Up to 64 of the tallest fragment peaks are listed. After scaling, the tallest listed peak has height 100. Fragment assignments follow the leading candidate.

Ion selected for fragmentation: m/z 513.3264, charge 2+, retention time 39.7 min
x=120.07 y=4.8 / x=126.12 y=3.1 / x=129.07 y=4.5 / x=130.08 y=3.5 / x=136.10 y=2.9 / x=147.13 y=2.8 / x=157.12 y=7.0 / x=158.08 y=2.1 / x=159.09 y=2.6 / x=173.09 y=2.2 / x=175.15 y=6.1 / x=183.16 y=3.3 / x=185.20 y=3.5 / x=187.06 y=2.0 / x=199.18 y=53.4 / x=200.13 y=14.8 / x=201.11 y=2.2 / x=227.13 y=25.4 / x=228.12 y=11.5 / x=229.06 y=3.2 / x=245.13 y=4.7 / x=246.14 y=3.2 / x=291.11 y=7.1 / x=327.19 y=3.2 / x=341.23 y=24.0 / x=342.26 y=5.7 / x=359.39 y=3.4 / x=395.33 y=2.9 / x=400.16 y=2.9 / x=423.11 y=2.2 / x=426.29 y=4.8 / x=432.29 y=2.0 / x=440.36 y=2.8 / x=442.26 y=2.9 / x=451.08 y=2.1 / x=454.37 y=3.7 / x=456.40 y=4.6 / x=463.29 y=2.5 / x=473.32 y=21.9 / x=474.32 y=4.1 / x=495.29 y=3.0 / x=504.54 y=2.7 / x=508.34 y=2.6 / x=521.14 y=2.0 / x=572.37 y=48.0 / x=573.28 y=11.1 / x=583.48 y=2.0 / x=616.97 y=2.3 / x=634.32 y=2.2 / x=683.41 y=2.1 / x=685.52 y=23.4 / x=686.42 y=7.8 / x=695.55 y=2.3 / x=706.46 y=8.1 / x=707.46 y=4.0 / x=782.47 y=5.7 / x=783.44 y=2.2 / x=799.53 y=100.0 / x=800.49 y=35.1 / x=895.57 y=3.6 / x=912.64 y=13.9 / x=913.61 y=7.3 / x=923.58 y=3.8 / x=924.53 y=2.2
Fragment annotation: 175.15: y1 +R; 246.14: y2 +A; 359.39: y3 +L; 473.32: y4 +N; 572.37: y5 +V; 685.52: y6 +I; 799.53: y7 +N; 912.64: y8 +L; 227.13: b2 +IL; 341.23: b3 +N; 454.37: b4 +I; 157.12: y1-H2O; 782.47: y7-NH3; 895.57: y8-NH3; 199.18: a2; 474.32: y4 M+1; 573.28: y5 M+1; 686.42: y6 M+1; 783.44: y7-NH3 M+1; 800.49: y7 M+1; 913.61: y8 M+1
Shortlist: {"ILNIVNLAR": "high"}
PTMs: none
Chemical formula: C46H84N14O12
Calculated mass: 1024.6393 Da
Precursor error: -1.0 ppm
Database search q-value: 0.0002

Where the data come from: The protease used was trypsin. Setup: LTQ Orbitrap Elite, HCD. MS2 resolution: low (0.5 m/z tolerance).